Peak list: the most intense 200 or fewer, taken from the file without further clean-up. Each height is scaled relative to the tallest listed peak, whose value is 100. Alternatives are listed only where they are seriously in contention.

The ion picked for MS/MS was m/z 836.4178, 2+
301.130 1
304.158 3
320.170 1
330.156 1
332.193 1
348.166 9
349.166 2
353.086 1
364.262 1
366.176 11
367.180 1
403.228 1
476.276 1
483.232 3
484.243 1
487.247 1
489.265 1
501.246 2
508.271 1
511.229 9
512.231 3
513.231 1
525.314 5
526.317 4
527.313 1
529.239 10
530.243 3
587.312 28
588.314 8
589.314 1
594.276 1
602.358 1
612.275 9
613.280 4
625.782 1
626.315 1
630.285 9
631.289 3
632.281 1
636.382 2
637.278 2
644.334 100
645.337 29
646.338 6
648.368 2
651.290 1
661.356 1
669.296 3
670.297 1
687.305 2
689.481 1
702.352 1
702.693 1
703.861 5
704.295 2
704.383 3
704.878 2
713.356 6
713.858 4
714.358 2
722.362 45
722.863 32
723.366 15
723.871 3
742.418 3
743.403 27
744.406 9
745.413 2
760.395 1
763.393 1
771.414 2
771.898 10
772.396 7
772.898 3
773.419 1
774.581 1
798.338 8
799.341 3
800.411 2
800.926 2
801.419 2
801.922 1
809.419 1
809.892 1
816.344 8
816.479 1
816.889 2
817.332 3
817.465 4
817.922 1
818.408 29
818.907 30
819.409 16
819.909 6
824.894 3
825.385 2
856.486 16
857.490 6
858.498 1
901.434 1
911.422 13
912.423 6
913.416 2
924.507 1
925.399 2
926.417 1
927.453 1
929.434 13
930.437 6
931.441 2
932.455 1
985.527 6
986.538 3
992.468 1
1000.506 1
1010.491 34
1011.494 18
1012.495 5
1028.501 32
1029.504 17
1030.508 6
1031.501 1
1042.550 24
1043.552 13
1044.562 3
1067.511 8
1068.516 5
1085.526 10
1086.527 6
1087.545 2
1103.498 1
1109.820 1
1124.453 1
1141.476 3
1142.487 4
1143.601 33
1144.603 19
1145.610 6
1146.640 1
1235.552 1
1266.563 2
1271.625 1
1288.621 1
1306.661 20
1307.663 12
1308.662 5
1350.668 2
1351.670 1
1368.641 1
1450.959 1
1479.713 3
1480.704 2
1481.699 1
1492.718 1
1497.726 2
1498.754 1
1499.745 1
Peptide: EVHYTGELVGPSVER
Assignment confidence: firm, 99%
Elemental formula: C73H114N20O25
Precursor mass error: -3.2 ppm
Backbone bonds with an ion: 13 of 14
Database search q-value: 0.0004
Precursor neutral mass: 1670.821 Da
Fragment ions: 301.130: int HY | 304.158: y2 | 348.166: b3-H2O | 349.166: b3-H2O isotope | 366.176: b3 | 367.180: b3 isotope | 403.228: y3 | 501.246: a4 | 511.229: b4-H2O | 512.231: b4-H2O isotope | 513.231: b4-H2O 2nd isotope | 529.239: b4 | 530.243: b4 isotope | 587.312: y5 | 588.314: y5 isotope | 589.314: y5 2nd isotope | 612.275: b5-H2O | 613.280: b5-H2O isotope | 630.285: b5 | 631.289: b5 isotope | 644.334: y6 | 645.337: y6 isotope | 646.338: y6 2nd isotope | 669.296: b6-H2O | 670.297: b6-H2O isotope | 687.305: b6 | 713.356: y13-H2O^2+ | 713.858: y13-H2O^2+ isotope | 714.358: y13-H2O^2+ 2nd isotope | 722.362: y13^2+ | 722.863: y13^2+ isotope | 723.366: y13^2+ 2nd isotope | 723.871: y13^2+ 3rd isotope | 743.403: y7 | 744.406: y7 isotope | 745.413: y7 2nd isotope | 771.898: y14^2+ | 772.396: y14^2+ isotope | 772.898: y14^2+ 2nd isotope | 798.338: b7-H2O | 799.341: b7-H2O isotope | 816.344: b7 | 856.486: y8 | 857.490: y8 isotope | 858.498: y8 2nd isotope | 901.434: a8 | 911.422: b8-H2O | 912.423: b8-H2O isotope | 929.434: b8 | 930.437: b8 isotope | 931.441: b8 2nd isotope | 985.527: y9 | 986.538: y9 isotope | 1000.506: a9 | 1010.491: b9-H2O | 1011.494: b9-H2O isotope | 1012.495: b9-H2O 2nd isotope | 1028.501: b9 | 1029.504: b9 isotope | 1030.508: b9 2nd isotope | 1042.550: y10 | 1043.552: y10 isotope | 1044.562: y10 2nd isotope | 1067.511: b10-H2O | 1068.516: b10-H2O isotope | 1085.526: b10 | 1086.527: b10 isotope | 1143.601: y11 | 1144.603: y11 isotope | 1145.610: y11 2nd isotope | 1306.661: y12 | 1307.663: y12 isotope | 1308.662: y12 2nd isotope | 1350.668: b13-H2O | 1351.670: b13-H2O isotope | 1479.713: b14-H2O | 1480.704: b14-H2O isotope | 1481.699: b14-H2O 2nd isotope | 1497.726: b14

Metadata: Digestion protease: trypsin. The instrument was LTQ Orbitrap Velos, and the fragmentation method was CID.